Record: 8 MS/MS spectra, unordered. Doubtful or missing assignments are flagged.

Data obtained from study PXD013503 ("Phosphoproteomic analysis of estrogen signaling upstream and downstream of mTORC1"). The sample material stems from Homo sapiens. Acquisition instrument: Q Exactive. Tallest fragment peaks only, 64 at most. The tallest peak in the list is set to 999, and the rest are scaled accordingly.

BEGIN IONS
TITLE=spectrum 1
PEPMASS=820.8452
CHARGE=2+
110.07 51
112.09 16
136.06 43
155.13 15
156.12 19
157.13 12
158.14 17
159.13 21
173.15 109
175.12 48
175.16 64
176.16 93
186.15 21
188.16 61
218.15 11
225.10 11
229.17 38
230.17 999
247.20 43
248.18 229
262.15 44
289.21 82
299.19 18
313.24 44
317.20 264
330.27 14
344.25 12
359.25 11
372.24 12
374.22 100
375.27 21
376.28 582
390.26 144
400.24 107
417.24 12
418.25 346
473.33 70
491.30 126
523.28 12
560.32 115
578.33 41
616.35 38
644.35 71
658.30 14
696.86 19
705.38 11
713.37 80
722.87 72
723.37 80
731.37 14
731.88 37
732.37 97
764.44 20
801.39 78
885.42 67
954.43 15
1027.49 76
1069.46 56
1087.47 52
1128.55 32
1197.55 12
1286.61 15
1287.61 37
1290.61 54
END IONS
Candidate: (+229.16)-STPES(+79.97)GDS(+79.97)DK(+229.16) (confidence 0.99)
Labelled peaks: y1 at 376.28, y2 at 491.30, y3 at 658.30, b1 at 317.20, b2 at 418.25, b4 at 644.35, y1-NH3 at 359.25, y3-H3PO4 at 560.32, y5-H3PO4 at 732.37, b2-H2O at 400.24, b5-H3PO4 at 713.37, b7-H3PO4 at 885.42, a1 at 289.21, a2 at 390.26, a4 at 616.35, tag ion at 230.17

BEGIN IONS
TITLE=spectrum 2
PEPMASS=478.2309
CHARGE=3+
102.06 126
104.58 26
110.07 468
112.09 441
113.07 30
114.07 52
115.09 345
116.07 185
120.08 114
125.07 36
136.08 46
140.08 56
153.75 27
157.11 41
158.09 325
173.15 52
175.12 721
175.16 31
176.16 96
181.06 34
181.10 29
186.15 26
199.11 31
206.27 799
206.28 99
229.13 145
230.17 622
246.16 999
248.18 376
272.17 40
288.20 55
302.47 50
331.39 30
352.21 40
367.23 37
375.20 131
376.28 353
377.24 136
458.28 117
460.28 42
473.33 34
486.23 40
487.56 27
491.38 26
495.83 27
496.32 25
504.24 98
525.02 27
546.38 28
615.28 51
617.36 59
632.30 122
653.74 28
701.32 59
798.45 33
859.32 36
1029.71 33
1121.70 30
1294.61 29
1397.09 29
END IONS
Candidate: (+229.16)-FTRS(+79.97)QEEAR (confidence 0.95)
Labelled peaks: y1 at 175.12, y2 at 246.16, y3 at 375.20, y4 at 504.24, y5 at 632.30, b1 at 377.24, y1-H2O at 157.11, y1-NH3 at 158.09, y2-NH3 at 229.13, y4-H2O at 486.23, y5-NH3 at 615.28, y6-H3PO4 at 701.32, b2-H2O at 460.28, b3-NH3 at 617.36, b4-H3PO4(2+) at 352.21, E immonium at 102.06, R-NH3 immonium at 112.09, F immonium at 120.08, tag ion at 230.17

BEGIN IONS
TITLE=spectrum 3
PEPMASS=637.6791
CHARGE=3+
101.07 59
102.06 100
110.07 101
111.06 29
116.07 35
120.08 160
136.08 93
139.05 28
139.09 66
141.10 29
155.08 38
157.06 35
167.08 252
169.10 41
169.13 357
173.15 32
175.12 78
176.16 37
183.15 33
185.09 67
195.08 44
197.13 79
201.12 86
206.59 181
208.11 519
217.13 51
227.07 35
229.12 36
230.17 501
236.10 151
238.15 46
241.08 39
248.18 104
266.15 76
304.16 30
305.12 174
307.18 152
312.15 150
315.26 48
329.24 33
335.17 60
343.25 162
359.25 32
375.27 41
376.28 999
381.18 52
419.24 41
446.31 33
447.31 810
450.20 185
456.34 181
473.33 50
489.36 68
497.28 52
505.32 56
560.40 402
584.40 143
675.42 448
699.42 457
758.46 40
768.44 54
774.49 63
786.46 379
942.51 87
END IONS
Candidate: (+229.16)-LLQDSSS(+79.97)PVDLAK(+229.16) (confidence 0.90); or (+229.16)-LLQDSS(+79.97)SPVDLAK(+229.16) (confidence 0.10)
The fragments leave the site open.
Labelled peaks (top candidate): y1 at 376.28, y2 at 447.31, y3 at 560.40, y4 at 675.42, y5 at 774.49, b1 at 343.25, b2 at 456.34, b3 at 584.40, b4 at 699.42, b5 at 786.46, y1-NH3 at 359.25, b5-H2O at 768.44, b7-H3PO4 at 942.51, a1 at 315.26, a5 at 758.46, internal PV-CO at 169.13, internal PV at 197.13, internal DL-CO at 201.12, internal DL at 229.12, internal PVD at 312.15, Q immonium at 101.07, tag ion at 230.17

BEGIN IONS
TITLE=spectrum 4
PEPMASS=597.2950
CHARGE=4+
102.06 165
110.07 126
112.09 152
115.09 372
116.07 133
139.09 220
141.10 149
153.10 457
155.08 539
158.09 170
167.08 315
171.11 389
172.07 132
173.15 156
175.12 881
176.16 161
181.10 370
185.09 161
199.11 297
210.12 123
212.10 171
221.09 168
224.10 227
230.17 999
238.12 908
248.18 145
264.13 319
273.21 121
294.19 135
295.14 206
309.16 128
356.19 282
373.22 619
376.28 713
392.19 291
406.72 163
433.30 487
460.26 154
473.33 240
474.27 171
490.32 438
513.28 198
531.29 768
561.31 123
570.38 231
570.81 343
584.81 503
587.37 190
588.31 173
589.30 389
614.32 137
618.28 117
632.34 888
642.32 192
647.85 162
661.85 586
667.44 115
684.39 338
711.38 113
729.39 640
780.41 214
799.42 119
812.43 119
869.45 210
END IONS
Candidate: (+229.16)-TEEARPSPAPGPGT(+79.97)PTGTPTR (confidence 0.99)
Labelled peaks: y1 at 175.12, y3 at 373.22, y4 at 474.27, y5 at 531.29, y6 at 632.34, y7 at 729.39, b2 at 460.26, b3 at 589.30, b9(2+) at 584.81, b11(2+) at 661.85, y1-NH3 at 158.09, y3-NH3 at 356.19, y5-H2O at 513.28, y6-H2O at 614.32, y7-H2O at 711.38, y8-H3PO4 at 812.43, y8-H3PO4(2+) at 406.72, y9-H3PO4 at 869.45, b5-NH3 at 799.42, b14-H3PO4(2+) at 780.41, a3 at 561.31, internal GPG at 212.10, internal PGPG at 309.16, E immonium at 102.06, R-NH3 immonium at 112.09, tag ion at 230.17

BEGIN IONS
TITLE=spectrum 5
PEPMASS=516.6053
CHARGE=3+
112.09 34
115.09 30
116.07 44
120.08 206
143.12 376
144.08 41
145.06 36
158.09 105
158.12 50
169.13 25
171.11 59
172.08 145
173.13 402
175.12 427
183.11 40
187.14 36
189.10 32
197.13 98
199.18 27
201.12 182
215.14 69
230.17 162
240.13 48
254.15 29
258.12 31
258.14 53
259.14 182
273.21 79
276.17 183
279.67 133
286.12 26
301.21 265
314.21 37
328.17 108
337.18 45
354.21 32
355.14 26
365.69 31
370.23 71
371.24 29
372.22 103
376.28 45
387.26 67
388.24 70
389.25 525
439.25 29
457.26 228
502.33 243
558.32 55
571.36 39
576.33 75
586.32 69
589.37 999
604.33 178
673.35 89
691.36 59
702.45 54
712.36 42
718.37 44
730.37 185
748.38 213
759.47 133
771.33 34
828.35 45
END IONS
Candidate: (+229.16)-ASS(+79.97)FSGISILTR (confidence 0.90); or (+229.16)-AS(+79.97)SFSGISILTR (confidence 0.05)
The fragments leave the site open.
Labelled peaks (top candidate): y1 at 175.12, y2 at 276.17, y3 at 389.25, y4 at 502.33, y5 at 589.37, y6 at 702.45, y7 at 759.47, b1 at 301.21, b2 at 388.24, y1-NH3 at 158.09, y2-NH3 at 259.14, y3-H2O at 371.24, y3-NH3 at 372.22, y5-H2O at 571.36, b2-H2O at 370.23, b3-H3PO4 at 457.26, b4-H3PO4 at 604.33, b5-H3PO4 at 691.36, b5-H2O at 771.33, b6-H3PO4 at 748.38, b6-H2O at 828.35, a1 at 273.21, internal GI-CO at 143.12, internal SG at 145.06, internal GI at 171.11, internal IS-CO at 173.13, internal IS-H2O at 183.11, internal LT-CO at 187.14, internal LT-H2O at 197.13, internal IS at 201.12, internal LT at 215.14, internal SGI-H2O at 240.13, internal SGI at 258.14, internal ISI at 314.21, R-NH3 immonium at 112.09, F immonium at 120.08, tag ion at 230.17

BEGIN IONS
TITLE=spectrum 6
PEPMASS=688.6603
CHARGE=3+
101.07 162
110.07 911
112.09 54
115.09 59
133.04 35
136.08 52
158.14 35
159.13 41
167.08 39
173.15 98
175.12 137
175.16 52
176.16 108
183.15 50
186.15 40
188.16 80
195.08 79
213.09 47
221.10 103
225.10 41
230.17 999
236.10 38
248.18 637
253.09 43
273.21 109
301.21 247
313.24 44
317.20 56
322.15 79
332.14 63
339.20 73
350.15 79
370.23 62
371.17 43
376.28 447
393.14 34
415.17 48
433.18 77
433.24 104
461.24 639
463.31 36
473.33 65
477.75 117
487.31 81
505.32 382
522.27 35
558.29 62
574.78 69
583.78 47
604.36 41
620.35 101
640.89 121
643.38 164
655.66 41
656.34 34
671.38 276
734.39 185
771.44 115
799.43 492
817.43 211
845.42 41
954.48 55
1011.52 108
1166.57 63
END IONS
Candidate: (+229.16)-AC(+57.02)PLQPDHT(+79.97)NDEK(+229.16) with an M+1 precursor (confidence 0.99)
Labelled peaks: y1 at 376.28, y2 at 505.32, y3 at 620.35, y4 at 734.39, b1 at 301.21, b2 at 461.24, b3 at 558.29, b4 at 671.38, b5 at 799.43, b7 at 1011.52, y2-H2O at 487.31, y5-H3PO4 at 817.43, y6-H3PO4 at 954.48, y6-H3PO4(2+) at 477.75, y8-H3PO4 at 1166.57, y8-H3PO4(2+) at 583.78, a1 at 273.21, a2 at 433.24, a4 at 643.38, a5 at 771.44, prec-H3PO4(3+) at 655.66, internal PD at 213.09, internal DH-CO at 225.10, internal DH at 253.09, internal PLQ at 339.20, internal PDH at 350.15, internal C(+57.02)PL at 371.17, Q immonium at 101.07, H immonium at 110.07, C(cam) immonium at 133.04, tag ion at 230.17

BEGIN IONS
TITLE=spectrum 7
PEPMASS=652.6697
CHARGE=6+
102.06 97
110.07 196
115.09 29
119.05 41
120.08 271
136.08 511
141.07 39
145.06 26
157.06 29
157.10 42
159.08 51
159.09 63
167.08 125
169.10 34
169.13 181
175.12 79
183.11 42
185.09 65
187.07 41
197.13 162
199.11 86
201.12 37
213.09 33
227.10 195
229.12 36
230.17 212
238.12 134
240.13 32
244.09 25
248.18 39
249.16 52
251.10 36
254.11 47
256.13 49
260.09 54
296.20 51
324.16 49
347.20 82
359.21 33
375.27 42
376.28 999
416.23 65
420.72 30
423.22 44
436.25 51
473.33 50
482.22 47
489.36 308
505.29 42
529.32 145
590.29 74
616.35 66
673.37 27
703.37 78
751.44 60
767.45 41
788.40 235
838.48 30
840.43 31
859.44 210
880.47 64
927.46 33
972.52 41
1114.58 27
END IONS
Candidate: unidentified

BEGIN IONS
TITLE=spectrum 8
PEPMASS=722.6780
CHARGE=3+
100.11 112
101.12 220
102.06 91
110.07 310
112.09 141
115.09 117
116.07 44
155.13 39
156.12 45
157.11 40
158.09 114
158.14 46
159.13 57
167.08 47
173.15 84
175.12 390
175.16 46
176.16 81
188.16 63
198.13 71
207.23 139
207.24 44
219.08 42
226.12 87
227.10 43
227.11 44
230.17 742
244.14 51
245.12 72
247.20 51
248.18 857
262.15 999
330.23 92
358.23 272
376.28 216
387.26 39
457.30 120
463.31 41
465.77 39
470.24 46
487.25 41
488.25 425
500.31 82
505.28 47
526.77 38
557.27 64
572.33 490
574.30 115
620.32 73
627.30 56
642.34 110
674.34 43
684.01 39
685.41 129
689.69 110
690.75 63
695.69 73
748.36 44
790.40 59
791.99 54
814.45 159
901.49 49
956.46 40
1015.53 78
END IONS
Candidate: (+229.16)-QVDLESNPQNRS(+79.97)PESR with an M+1 precursor (confidence 0.99)
Labelled peaks: y1 at 175.12, y2 at 262.15, y4 at 488.25, b1 at 358.23, b2 at 457.30, b3 at 572.33, b4 at 685.41, b5 at 814.45, b6 at 901.49, b7 at 1015.53, y1-H2O at 157.11, y1-NH3 at 158.09, y2-H2O at 244.14, y2-NH3 at 245.12, y4-H2O at 470.24, y5-H3PO4 at 557.27, y9-H3PO4(2+) at 526.77, y11-H3PO4(2+) at 627.30, y13-H3PO4(2+) at 748.36, b12-H3PO4(2+) at 790.40, a1 at 330.23, prec-H3PO4(3+) at 689.69, internal PQ at 226.12, internal PE at 227.10, E immonium at 102.06, R-NH3 immonium at 112.09, tag ion at 230.17